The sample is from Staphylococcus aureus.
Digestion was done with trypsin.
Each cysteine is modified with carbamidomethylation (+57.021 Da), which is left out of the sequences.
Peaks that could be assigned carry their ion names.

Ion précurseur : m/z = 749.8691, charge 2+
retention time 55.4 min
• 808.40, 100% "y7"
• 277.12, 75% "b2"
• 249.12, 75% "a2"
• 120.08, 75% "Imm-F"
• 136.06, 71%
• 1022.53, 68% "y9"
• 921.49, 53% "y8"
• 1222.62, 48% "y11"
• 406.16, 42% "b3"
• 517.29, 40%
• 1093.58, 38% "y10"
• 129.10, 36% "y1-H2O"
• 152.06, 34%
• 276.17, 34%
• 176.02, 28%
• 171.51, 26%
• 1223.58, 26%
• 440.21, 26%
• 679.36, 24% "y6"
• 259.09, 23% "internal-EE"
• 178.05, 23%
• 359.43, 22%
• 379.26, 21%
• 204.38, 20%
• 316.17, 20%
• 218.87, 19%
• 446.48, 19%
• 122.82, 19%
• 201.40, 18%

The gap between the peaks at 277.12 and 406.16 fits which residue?
Observed 129.04, residue mass 129.04, matched to glutamate (E).

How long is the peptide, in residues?
Residue count: 13.

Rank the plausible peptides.
FEEATIETDKTSK
Estimated confidence: 99%

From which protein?
DNA repair exonuclease (GAY51_05560, A0A6A9GUF9), residues 250 to 262; number of other genes with the same peptide: 6.

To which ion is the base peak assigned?
Identity of m/z 808.40: y7 - the last 7 residues (ETDKTSK), charge 1+.

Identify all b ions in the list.
b2 and b3.